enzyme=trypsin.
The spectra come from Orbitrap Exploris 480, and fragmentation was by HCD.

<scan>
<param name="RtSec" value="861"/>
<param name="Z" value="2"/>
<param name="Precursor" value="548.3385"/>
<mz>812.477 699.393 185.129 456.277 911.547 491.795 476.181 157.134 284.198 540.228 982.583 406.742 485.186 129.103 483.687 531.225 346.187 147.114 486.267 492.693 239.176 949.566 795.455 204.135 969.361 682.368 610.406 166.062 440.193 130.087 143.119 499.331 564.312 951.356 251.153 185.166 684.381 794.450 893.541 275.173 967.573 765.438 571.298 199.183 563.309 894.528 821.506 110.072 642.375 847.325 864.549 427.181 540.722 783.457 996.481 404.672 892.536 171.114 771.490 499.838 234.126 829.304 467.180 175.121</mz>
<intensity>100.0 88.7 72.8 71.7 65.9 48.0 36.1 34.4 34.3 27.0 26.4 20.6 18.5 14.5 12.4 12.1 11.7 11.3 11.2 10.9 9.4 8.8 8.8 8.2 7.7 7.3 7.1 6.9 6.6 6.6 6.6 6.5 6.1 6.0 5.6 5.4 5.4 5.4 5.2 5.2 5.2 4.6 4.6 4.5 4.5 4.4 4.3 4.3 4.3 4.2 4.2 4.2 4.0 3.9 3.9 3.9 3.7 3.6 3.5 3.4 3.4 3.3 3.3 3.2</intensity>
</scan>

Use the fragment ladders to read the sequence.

Precursor m/z 548.3385 at 2+ works out to 1094.662 Da neutral mass.

y ions, from the C-terminus, starting at water plus a proton (19.018):
y1 147.114: +128.096 = K
y2 204.135: +57.021 = G
y3 275.173: +71.038 = A
y5 486.267: +211.094 = a gap that could be N + P
y6 642.375: +156.108 = R
y7 699.393: +57.018 = G
y8 812.477: +113.084 = L/I
y9 911.547: +99.070 = V
y10 982.583: +71.036 = A
MH+ minus the last y ion: 113.09 = L/I

Reading the b ions from the N-terminus, with a proton (1.007) as the start:
b2 185.129: +184.122 = a gap that could be A + L/I
b3 284.198: +99.069 = V
b(n) 610.406: +326.208 = unidentified residues
b(n) 821.506: +211.100 = a gap that could be N + P
b(n) 892.536: +71.030 = A
b(n) 949.566: +57.030 = G
Spacing between the final b ion and MH+ minus water: 128.09 = K

Reading, N- to C-terminus: LAVLGR<211.100>AGK (unresolved stretches are given as masses). L stands for leucine or isoleucine, which have the same mass.

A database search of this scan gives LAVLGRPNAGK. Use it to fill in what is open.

Gap 211.100 -> PN (211.096)
Its calculated mass is 1094.656 Da, and the precursor gives 1094.662.

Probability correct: 0.99
Annotation: y(1)+ 147.114, y(2)+ 204.135, y(3)+ 275.173, y(5)+ 486.267, y(6)+ 642.375, y(7)+ 699.393, y(8)+ 812.477, y(8)++ 406.742, y(9)+ 911.547, y(9)++ 456.277, y(10)+ 982.583, y(10)++ 491.795, b(2)+ 185.129, b(3)+ 284.198, b(6)+ 610.406, b(8)+ 821.506, b(9)+ 892.536, b(10)+ 949.566, y(1)-H2O+ 129.103, y(1)-NH3+ 130.087, y(7)-NH3+ 682.368, y(8)-NH3+ 795.455, y(9)-NH3+ 894.528, a(2)+ 157.134, a(9)+ 864.549, internal-AV-CO 143.119, internal-AV 171.114